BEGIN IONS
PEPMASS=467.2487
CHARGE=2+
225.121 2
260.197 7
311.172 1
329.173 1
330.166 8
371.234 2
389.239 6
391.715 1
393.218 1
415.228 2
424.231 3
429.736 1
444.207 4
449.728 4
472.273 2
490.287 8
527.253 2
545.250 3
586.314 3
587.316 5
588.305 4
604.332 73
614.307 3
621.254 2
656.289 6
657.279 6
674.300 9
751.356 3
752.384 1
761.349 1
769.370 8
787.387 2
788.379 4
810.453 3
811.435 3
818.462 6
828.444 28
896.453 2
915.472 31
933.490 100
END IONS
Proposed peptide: DK[hydroxyisobutyryl]NTELK - very likely
Modifications: hydroxyisobutyrylation on K2 | Molecular formula: C39H68N10O16 | Theoretical neutral mass: 932.4815 Da | Precursor mass error: +1.5 ppm | Bonds covered: 6 of 6 | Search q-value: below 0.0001 | Protein's organism: Mus musculus
Ions assigned: 260.20: y2 | 389.24: y3 | 490.29: y4 | 604.33: y5 | 818.46: y6 | 330.17: b2 | 444.21: b3 | 674.30: b5 | 787.39: b6 | 472.27: y4-H2O | 586.31: y5-H2O | 656.29: b5-H2O | 657.28: b5-NH3 | 769.37: b6-H2O | 933.49: p

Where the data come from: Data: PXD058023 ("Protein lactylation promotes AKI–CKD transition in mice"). Biological source: Mus musculus. Sample details: material: kidney. Proteolysis: trypsin. Spectrometer: timsTOF Pro. Fragment peaks have been charge-reduced to 1+ wherever their charge could be determined.